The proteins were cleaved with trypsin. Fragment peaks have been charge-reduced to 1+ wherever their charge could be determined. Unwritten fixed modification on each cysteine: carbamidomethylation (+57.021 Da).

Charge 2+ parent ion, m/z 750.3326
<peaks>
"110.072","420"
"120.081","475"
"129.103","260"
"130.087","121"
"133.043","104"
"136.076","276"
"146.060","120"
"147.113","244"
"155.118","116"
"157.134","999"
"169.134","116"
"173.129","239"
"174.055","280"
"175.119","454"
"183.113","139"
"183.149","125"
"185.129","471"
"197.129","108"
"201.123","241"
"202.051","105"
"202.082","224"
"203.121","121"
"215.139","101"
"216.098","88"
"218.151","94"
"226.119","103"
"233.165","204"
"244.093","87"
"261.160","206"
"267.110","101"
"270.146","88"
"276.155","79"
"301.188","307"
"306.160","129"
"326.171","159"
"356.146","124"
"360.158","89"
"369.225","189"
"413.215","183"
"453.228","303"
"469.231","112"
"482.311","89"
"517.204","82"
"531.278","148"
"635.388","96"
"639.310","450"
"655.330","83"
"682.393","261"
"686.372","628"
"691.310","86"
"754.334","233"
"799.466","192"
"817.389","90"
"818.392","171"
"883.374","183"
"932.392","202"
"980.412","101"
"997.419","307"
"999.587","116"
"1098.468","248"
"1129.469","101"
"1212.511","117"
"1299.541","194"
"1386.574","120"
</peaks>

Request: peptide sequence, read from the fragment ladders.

Precursor neutral mass is 1498.651 Da (m/z 750.3326, charge state 2+).

From a start of water plus a proton (19.018), the y ions read from the C-terminal end:
y1 175.119: +156.101 = R
y2 306.160: +131.041 = M
y3 453.228: +147.068 = F
y4 639.310: +186.082 = W
y5 754.334: +115.024 = D
y6 883.374: +129.040 = E
y7 997.419: +114.045 = N
y8 1098.468: +101.049 = T
y9 1212.511: +114.043 = N
y10 1299.541: +87.030 = S
y11 1386.574: +87.033 = S
MH+ exceeds the last y ion by 113.08, corresponding to L/I

The matching peptide is LSSNTNEDWFMR; 1498.651 Da is its calculated mass. The mass differences alone cannot distinguish L from I.

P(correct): 99%
Assignments:
mz,ion
120.081,Imm-F
173.129,a2
175.119,y1
183.113,b2-H2O
201.123,b2
270.146,b3-H2O
306.160,y2
453.228,y3
639.310,y4
754.334,y5
883.374,y6
997.419,y7
1098.468,y8
1212.511,y9
1299.541,y10
1386.574,y11